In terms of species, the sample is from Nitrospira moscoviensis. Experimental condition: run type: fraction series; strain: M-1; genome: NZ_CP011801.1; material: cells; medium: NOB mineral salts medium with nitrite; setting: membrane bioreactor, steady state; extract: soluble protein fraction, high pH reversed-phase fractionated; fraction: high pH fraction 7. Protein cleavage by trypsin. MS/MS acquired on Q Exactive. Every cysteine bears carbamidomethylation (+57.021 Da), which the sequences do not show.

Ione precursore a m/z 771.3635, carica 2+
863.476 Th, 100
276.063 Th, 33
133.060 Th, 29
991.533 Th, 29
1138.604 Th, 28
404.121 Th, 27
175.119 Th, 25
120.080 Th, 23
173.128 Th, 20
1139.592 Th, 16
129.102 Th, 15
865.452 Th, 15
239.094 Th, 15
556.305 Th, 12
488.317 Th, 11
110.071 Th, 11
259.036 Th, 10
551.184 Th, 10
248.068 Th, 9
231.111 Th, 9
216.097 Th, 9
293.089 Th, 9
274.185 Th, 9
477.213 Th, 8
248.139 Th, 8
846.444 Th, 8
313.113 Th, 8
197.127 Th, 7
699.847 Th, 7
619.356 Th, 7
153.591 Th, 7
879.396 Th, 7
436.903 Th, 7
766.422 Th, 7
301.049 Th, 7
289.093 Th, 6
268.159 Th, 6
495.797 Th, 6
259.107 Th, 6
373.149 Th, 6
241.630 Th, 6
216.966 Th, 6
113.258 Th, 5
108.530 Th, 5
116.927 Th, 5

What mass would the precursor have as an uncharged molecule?
Computed: 1540.712 Da. Method: (m/z − 1.00728) × 2.

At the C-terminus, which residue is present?
R, arginine.

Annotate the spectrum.
175.119 y1 +R | 274.185 y2 +V | 488.317 y4 +TI | 619.356 y5 +M | 766.422 y6 +F | 863.476 y7 +P | 991.533 y8 +Q | 1138.604 y9 +F | 276.063 b2 +DC | 404.121 b3 +Q | 551.184 b4 +F | 846.444 y7-NH3 | 248.068 a2 | 289.093 internal CQ | 477.213 internal PFMT | 120.080 imm. F

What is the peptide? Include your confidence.
* DCQFQPFMTIVR (99%)

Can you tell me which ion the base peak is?
You are looking at y7 at m/z 863.476, which corresponds to the last 7 residues (PFMTIVR), charge 1+.

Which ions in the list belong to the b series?
b2, b3 and b4.

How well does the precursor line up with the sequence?
The calculated value is m/z 771.3656, and the resulting error is -2.7 ppm.

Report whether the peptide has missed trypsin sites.
The peptide contains none.